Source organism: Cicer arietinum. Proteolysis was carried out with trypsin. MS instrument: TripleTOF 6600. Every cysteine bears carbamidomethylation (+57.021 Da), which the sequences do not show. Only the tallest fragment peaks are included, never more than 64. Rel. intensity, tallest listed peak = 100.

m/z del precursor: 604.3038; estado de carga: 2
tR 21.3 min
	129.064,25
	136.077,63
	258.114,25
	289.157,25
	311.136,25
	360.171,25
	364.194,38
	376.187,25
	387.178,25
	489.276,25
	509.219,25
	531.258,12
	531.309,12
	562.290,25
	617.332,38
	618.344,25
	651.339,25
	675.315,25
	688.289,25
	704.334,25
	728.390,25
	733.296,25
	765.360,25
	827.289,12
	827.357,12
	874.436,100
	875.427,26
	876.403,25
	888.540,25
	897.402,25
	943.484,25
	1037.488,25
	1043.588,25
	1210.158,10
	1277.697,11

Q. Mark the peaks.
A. 289.157 = y2 +NR, 376.187 = y3 +S, 489.276 = y4 +L, 617.332 = y5 +Q, 874.436 = y7 +EQ, 1037.488 = y8 +Y, 364.194 = y6-H2O++, 136.077 = imm(Y)

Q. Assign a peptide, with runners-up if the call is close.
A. GLYEQQLSNR (prob. 98%)

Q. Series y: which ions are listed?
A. y2, y3, y4, y5, y7 and y8.

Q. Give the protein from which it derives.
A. FGGY carbohydrate kinase domain-containing protein (LOC101515046, A0A1S2YPD8), residues 559 to 568.

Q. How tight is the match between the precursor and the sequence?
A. The m/z should be 604.3069 in theory, so the error is -5.2 ppm.